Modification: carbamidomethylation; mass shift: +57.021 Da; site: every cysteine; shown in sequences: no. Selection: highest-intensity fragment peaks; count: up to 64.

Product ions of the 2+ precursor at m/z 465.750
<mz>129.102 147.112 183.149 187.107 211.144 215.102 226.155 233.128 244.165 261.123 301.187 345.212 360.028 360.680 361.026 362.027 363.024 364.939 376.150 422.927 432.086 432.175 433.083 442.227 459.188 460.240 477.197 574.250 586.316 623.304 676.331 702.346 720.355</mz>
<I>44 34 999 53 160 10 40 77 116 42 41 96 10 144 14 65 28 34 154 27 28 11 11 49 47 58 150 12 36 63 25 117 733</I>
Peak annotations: y1-H2O = 129.102, y1 = 147.112, a2 = 183.149, b2 = 211.144, y2-H2O = 226.155, internal PY-CO = 233.128, y2 = 244.165, internal PY = 261.123, y3 = 345.212, y6++ = 360.680, internal PYD = 376.150, y4-H2O = 442.227, y4 = 460.240, internal PYDT = 477.197, internal PYDTP = 574.250, y5 = 623.304, y6-H2O = 702.346, y6 = 720.355
Assignment: PIPYDTPK
P(correct): 99%
Also possible: nothing close
Chemical formula: C44H67N9O13; Calculated mass: 929.4858 Da; Explained intensity: 87%; Protein: Metallophosphoesterase MPPED2 (MPPED2, Q15777); Organism: Homo sapiens; Precursor neutral mass: 929.485 Da; Residues whose order the peaks leave open: P1-I2

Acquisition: The sample was obtained from Homo sapiens. These are HCD spectra.